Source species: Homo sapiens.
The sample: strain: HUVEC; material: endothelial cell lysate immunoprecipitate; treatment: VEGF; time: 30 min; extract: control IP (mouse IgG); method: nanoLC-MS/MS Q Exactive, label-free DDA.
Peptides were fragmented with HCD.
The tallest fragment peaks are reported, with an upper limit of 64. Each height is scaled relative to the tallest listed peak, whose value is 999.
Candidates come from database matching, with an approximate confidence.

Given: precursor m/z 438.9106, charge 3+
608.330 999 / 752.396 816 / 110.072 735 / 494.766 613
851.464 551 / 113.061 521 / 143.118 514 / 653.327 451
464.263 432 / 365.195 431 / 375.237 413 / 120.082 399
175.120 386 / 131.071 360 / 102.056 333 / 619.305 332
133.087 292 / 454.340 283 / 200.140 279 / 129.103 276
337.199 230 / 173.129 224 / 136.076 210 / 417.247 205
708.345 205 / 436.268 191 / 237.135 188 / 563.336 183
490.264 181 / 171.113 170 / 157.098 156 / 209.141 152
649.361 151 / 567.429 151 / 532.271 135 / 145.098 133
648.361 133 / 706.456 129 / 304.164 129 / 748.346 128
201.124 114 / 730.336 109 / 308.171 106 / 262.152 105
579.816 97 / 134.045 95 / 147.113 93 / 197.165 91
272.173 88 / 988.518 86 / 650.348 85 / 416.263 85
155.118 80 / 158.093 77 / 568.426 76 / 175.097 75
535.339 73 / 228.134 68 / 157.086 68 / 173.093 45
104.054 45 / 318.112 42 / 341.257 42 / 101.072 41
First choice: VGGIHVVYDLSR
Confidence: 0.99
Modifications: none; Chemical formula: C59H95N17O17; Share of listed intensity explained: 61%; Stretches of unproven order: G3-I4
Peak assignments: H immonium 110.072, a2 129.103, Y immonium 136.076, int. GI-CO 143.118, b2 157.098, y1-NH3 158.093, int. GI 171.113, int. LS-CO 173.129, y1 175.120, int. LS 201.124, int. HV-CO 209.141, int. GGI 228.134, int. HV 237.135, y2 262.152, int. GIH 308.171, int. GGIH 365.195, y3 375.237, a5 436.268, b5 464.263, y4 490.264, y8 2+ 494.766, a6 535.339, b6 563.336, y10 2+ 579.816, y11 2+ 608.330, y5 653.327, y6 752.396, y7 851.464, y8 988.518